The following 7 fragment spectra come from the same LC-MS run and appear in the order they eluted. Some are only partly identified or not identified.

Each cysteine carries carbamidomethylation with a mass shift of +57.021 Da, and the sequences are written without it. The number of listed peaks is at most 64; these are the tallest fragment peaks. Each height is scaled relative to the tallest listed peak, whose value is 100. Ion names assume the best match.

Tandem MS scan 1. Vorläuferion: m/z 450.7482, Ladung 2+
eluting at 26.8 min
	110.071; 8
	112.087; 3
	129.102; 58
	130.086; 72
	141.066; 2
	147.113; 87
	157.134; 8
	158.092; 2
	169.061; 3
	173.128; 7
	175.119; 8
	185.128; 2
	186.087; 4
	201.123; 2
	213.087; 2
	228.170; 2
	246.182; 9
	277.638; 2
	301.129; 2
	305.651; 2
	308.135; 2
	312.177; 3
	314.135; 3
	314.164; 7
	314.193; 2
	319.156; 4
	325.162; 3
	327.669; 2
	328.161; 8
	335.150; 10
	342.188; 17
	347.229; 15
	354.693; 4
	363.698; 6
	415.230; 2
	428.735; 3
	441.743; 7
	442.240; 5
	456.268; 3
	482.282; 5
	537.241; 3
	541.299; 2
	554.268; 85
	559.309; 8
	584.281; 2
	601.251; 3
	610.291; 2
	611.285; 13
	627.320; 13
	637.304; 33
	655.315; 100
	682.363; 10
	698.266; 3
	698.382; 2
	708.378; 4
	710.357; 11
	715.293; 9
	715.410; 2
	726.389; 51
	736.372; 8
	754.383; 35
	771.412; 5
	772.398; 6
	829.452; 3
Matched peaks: {"b_6": 655.315, "y_1": 147.113, "b_5": 554.268, "y_1-NH3": 130.086, "y_1-H2O": 129.102, "a_7": 726.389, "b_7": 754.383, "b_6-H2O": 637.304, "b_3": 342.188, "y_3": 347.229, "a_6": 627.320, "y_2": 246.182, "y_5": 559.309, "b_7-H2O": 736.372, "b_6 2+": 328.161, "parent-H2O 2+": 441.743, "internal TV-CO": 173.128, "parent-NH3 2+": 442.240, "b_6-H2O 2+": 319.156, "b_2": 186.087, "Imm-R-NH3": 112.087, "b_3-NH3": 325.162, "y_7": 829.452, "internal PDT": 314.135, "b_5-NH3": 537.241, "b_2-NH3": 169.061, "y_7 2+": 415.230, "y_6-NH3": 698.382, "y_6": 715.410, "y_2-H2O": 228.170, "internal TV": 201.123, "a_3": 314.193, "internal PD": 213.087, "a_2": 158.092, "y_5-H2O": 541.299, "b_5 2+": 277.638}
Proposed peptides:
* ANRPDTVK 0.99
Explained intensity: 82% | Backbone bonds with an ion: 6 of 7 | Precursor neutral mass: 899.482 Da

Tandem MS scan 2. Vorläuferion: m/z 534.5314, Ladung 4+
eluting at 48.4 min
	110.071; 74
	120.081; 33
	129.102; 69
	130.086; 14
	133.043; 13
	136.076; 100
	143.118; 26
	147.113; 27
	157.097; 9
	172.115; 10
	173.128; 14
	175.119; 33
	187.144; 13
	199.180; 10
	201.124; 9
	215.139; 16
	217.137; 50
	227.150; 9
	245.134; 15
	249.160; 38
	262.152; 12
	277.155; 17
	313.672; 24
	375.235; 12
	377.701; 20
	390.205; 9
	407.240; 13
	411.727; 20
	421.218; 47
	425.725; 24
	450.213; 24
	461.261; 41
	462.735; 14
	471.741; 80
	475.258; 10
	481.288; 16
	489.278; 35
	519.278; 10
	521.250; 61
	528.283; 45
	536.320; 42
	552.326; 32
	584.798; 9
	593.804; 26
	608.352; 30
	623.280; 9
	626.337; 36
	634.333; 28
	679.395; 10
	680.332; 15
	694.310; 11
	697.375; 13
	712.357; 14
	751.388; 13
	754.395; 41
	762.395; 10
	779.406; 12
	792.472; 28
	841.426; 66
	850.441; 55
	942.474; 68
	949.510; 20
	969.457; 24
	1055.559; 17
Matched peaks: {"y_9 2+": 471.741, "Imm-H": 110.071, "a_2": 129.102, "y_9": 942.474, "y_8": 841.426, "b_8": 850.441, "internal ML-CO": 217.137, "y_8 2+": 421.218, "y_10 2+": 528.283, "y_7": 754.395, "y_5": 626.337, "y_4": 489.278, "y_1": 175.119, "y_12-H2O 2+": 634.333, "y_11 2+": 593.804, "b_8 2+": 425.725, "y_5 2+": 313.672, "b_9": 949.510, "y_7 2+": 377.701, "y_10": 1055.559, "internal LT": 215.139, "internal ML": 245.134, "internal LS-CO": 173.128, "y_9-H2O 2+": 462.735, "y_6": 697.375, "internal LT-CO": 187.144, "b_4": 407.240, "b_7": 779.406, "y_3": 375.235, "y_2": 262.152, "b_9 2+": 475.258, "y_10-H2O 2+": 519.278, "b_2": 157.097, "b_7 2+": 390.205, "internal LS": 201.124, "y_11-H2O 2+": 584.798}
Proposed peptides:
* VGIHKEDAVMLTSGAHNLSR 0.99
Explained intensity: 60% | Backbone bonds with an ion: 15 of 19 | Precursor neutral mass: 2134.096 Da

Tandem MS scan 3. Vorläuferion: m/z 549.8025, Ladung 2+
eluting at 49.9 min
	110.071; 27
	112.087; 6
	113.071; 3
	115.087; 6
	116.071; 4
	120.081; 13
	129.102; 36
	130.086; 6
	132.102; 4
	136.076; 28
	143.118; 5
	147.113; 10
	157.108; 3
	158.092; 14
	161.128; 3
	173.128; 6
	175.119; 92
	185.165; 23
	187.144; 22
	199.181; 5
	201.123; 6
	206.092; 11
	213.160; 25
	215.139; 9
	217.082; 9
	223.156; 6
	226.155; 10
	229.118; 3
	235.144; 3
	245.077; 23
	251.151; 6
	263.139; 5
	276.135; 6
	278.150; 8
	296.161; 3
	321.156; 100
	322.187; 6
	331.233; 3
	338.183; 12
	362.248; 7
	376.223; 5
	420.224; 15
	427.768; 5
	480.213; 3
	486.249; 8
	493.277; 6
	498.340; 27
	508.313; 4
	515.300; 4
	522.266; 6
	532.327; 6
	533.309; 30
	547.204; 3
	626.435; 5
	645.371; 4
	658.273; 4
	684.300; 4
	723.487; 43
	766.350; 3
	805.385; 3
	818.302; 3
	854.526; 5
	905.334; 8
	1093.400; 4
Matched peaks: {"y_1": 175.119, "y_6": 723.487, "y_4": 498.340, "b_2": 245.077, "y_1-NH3": 158.092, "a_2": 217.082, "y_6 2+": 362.248, "Imm-R-NH3": 112.087, "y_5": 626.435, "y_7": 854.526, "y_7 2+": 427.768, "y_1-H2O": 157.108}
Proposed peptides:
* DEMPKPILR 0.98
Explained intensity: 30% | Backbone bonds with an ion: 5 of 8 | Precursor neutral mass: 1097.590 Da

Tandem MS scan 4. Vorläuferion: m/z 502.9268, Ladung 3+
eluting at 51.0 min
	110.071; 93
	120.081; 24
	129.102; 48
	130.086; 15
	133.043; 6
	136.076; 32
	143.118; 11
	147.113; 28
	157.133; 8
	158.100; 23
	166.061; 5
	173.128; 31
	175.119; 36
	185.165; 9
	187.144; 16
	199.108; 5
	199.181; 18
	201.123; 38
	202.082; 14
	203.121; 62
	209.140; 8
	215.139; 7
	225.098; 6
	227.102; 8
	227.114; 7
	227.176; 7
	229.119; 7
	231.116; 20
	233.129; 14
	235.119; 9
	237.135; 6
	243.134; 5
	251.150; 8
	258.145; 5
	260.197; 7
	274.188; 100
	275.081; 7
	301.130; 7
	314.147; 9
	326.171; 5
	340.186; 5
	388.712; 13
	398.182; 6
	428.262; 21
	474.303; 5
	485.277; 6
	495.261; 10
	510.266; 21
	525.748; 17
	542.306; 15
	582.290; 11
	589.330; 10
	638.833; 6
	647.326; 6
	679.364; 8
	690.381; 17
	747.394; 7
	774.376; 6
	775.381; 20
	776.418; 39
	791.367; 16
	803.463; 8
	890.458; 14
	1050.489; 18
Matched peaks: {"Imm-H": 110.071, "a_2": 203.121, "y_7": 776.418, "y_1": 175.119, "y_4": 428.262, "b_2": 231.116, "y_9": 1050.489, "y_9 2+": 525.748, "y_5": 542.306, "y_8": 890.458, "y_7 2+": 388.712, "y_10 2+": 582.290, "y_6": 679.364, "Imm-C(cam)": 133.043, "y_11 2+": 638.833, "y_6 2+": 340.186}
Proposed peptides:
* MVIICNPHNPVGR 0.99
Explained intensity: 36% | Backbone bonds with an ion: 9 of 12 | Precursor neutral mass: 1505.759 Da

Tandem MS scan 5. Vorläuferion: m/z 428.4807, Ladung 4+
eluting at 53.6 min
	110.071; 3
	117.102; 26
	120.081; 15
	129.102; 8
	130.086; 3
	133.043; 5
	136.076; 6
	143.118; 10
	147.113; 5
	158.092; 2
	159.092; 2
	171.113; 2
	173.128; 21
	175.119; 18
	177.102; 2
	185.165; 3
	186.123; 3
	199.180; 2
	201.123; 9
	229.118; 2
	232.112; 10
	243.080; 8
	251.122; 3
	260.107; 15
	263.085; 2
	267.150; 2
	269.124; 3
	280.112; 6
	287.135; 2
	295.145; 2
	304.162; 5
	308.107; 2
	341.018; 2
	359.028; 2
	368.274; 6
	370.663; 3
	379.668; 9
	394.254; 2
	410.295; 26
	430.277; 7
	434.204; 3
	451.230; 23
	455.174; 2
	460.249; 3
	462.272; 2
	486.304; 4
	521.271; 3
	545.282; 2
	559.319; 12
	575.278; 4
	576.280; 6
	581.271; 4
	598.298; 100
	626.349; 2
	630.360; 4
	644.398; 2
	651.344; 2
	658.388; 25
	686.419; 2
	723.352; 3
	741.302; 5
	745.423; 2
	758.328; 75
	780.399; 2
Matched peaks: {"b_6": 658.388, "b_5": 559.319, "y_1-H2O": 129.102, "Imm-Y": 136.076, "Imm-C(cam)": 133.043, "y_1": 147.113, "Imm-H": 110.071, "y_1-NH3": 130.086, "y_2-H2O": 186.123, "b_4": 462.272, "y_7": 780.399}
Proposed peptides:
* KYGLPVLCPVDHQGK 0.65
* something else 0.35
Precursor neutral mass: 1709.894 Da

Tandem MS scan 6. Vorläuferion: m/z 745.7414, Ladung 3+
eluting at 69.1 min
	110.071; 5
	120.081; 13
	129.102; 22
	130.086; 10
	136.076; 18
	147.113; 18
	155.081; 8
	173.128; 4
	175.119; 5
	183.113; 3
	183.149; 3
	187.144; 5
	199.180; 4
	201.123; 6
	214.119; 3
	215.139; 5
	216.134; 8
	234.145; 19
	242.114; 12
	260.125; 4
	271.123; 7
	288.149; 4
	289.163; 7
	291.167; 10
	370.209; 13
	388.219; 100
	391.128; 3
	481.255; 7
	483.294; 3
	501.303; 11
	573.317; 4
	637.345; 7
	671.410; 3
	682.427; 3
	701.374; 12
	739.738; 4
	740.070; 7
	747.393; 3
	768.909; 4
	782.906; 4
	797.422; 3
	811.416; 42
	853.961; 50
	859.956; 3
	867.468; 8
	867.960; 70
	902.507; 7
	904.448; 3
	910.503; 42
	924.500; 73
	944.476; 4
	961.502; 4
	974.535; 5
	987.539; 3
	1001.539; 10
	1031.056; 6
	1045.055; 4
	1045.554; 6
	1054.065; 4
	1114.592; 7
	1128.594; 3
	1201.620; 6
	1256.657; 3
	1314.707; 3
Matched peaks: {"y_4": 388.219, "b_16 2+": 924.500, "b_15 2+": 867.960, "b_14 2+": 811.416, "y_1-H2O": 129.102, "y_2": 234.145, "y_1": 147.113, "Imm-Y": 136.076, "Imm-F": 120.081, "y_4-H2O": 370.209, "internal PGS": 242.114, "b_12 2+": 701.374, "y_5": 501.303, "y_3": 291.167, "y_1-NH3": 130.086, "b_18 2+": 1001.539, "y_2-H2O": 216.134, "internal PG": 155.081, "b_11 2+": 637.345, "b_8 2+": 481.255, "parent-NH3 3+": 740.070, "b_2-NH3": 271.123, "b_19 2+ M+1": 1045.554, "y_18 2+": 974.535, "parent-H2O 3+": 739.738, "b_13 2+": 782.906, "b_19 2+": 1045.055, "b_2": 288.149, "b_10 2+": 573.317, "b_8-NH3": 944.476, "b_8": 961.502, "b_10-NH3": 1128.594, "y_5-H2O": 483.294, "y_7": 671.410, "b_11-NH3": 1256.657}
Proposed peptides:
* MRFAALRDLAQQYGILPGSK 0.99
Explained intensity: 72% | Backbone bonds with an ion: 12 of 19 | Precursor neutral mass: 2234.202 Da

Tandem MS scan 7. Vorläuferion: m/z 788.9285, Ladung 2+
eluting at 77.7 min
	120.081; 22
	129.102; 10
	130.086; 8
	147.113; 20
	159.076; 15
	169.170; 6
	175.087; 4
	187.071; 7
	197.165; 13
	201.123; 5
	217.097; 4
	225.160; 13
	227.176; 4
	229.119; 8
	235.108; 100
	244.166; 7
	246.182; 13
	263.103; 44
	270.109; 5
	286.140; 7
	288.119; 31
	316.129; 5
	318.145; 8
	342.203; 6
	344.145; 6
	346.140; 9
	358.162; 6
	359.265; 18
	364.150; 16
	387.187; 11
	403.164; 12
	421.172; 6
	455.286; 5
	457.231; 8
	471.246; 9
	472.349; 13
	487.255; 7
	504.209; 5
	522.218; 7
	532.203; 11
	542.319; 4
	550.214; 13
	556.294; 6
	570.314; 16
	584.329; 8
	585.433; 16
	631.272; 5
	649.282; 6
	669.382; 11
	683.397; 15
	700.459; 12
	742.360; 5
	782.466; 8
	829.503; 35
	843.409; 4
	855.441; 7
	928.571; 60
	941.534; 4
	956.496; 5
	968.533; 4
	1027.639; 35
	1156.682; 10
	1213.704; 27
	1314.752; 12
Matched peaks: {"a_2": 235.108, "y_8": 928.571, "b_2": 263.103, "y_7": 829.503, "y_9": 1027.639, "internal TGE": 288.119, "y_11": 1213.704, "Imm-F": 120.081, "y_1": 147.113, "y_3": 359.265, "b_3": 364.150, "y_5": 585.433, "internal TG": 159.076, "y_4": 472.349, "y_2": 246.182, "b_5": 550.214, "b_4-H2O": 403.164, "y_6": 700.459, "y_12": 1314.752, "b_5-H2O": 532.203, "internal TGEV": 387.187, "y_1-H2O": 129.102, "y_10": 1156.682, "internal EDLL": 471.246, "b_3-H2O": 346.140, "y_1-NH3": 130.086, "internal EV": 229.119, "internal EVVE": 457.231, "a_5": 522.218, "internal GE": 187.071, "internal GEV": 286.140, "internal DLL": 342.203, "internal VED": 344.145, "internal EDL": 358.162, "b_6": 649.282, "b_4": 421.172, "b_6-H2O": 631.272, "internal DLLL": 455.286, "internal TGE-H2O": 270.109, "internal EV-CO": 201.123, "internal LL": 227.176}
Proposed peptides:
* DFTGEVVEDLLLVK 0.99
Explained intensity: 80% | Backbone bonds with an ion: 12 of 13 | Precursor neutral mass: 1575.842 Da

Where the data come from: Cleavage enzyme: trypsin. Instrument: Orbitrap Exploris 480; fragmentation: HCD.